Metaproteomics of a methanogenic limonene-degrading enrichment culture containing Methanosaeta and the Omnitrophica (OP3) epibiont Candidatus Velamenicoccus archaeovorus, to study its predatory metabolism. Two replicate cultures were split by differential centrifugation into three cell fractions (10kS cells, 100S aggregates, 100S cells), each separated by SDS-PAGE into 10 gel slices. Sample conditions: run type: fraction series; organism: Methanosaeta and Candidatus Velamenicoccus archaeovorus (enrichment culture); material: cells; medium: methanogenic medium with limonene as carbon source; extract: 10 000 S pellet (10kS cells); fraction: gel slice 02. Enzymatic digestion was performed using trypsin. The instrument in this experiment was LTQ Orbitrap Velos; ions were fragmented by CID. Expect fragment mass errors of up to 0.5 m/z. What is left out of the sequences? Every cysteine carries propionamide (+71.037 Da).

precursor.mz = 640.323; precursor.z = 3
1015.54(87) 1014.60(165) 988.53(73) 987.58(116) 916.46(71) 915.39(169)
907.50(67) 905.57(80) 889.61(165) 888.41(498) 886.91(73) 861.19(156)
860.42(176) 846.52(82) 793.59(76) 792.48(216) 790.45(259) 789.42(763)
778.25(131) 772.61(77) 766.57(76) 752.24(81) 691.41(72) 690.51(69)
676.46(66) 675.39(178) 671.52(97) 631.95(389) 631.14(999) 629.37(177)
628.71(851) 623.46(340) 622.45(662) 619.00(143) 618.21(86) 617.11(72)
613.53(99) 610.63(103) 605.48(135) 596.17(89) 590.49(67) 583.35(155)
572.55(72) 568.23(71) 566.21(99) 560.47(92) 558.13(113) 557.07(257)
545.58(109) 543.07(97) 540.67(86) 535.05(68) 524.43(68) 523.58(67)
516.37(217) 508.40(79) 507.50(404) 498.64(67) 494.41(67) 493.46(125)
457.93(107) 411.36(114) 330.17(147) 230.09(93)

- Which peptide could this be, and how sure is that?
  QATDKEMQVVNDTAAGLK
How sure: near certain, 99%

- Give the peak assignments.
  507.50 = b9-H2O(2+), 516.37 = b9(2+) or a5, 560.47 = y6, 566.21 = b10(2+), 671.52 = b12-H2O(2+), 675.39 = y7, 676.46 = y7+i, 766.57 = b14(2+), 789.42 = y8, 790.45 = y8+i, 860.42 = y16(2+), 888.41 = y9, 889.61 = y9+i, 915.39 = b8-NH3, 916.46 = b8-NH3+i, 987.58 = y10, 988.53 = y10+i

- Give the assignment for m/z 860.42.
  m/z 860.42: y16(2+), the last 16 residues (TDKEMQVVNDTAAGLK), charge 2+.

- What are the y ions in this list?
  y6, y7, y8, y9, y10 and y16.

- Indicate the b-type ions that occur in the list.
  b10 and b14.

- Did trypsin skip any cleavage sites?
  After K5; 1 in total.